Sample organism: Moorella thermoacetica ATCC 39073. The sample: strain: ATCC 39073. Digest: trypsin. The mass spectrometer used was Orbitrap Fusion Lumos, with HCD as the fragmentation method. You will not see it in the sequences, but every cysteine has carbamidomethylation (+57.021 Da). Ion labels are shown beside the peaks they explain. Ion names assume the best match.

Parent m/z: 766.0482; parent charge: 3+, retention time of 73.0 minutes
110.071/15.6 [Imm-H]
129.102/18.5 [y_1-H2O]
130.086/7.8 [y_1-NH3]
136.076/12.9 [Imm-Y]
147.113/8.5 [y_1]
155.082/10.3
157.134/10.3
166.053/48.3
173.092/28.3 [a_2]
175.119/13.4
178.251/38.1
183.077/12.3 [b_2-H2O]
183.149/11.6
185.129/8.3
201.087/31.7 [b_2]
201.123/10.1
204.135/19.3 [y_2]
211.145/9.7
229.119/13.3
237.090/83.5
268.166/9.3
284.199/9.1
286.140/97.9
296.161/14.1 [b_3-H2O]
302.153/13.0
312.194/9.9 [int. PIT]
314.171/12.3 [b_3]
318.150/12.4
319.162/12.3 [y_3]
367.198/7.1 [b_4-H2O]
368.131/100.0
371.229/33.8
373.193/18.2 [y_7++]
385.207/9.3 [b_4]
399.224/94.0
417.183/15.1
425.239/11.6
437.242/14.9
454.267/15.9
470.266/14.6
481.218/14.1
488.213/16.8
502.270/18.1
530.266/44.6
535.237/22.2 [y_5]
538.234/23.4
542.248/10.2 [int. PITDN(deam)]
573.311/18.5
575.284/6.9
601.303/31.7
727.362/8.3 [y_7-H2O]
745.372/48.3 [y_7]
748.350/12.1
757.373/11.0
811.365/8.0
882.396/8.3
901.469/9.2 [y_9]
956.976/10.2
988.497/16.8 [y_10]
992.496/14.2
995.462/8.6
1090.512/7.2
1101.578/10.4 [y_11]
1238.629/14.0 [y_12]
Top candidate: EAIALMEHYHISGVPITDN(deam)GK
Confidence: 99%
Mods: deamidation on N19 | Precursor error: +1.0 ppm | Share of listed intensity explained: 28% | Bonds covered: 12 of 20 | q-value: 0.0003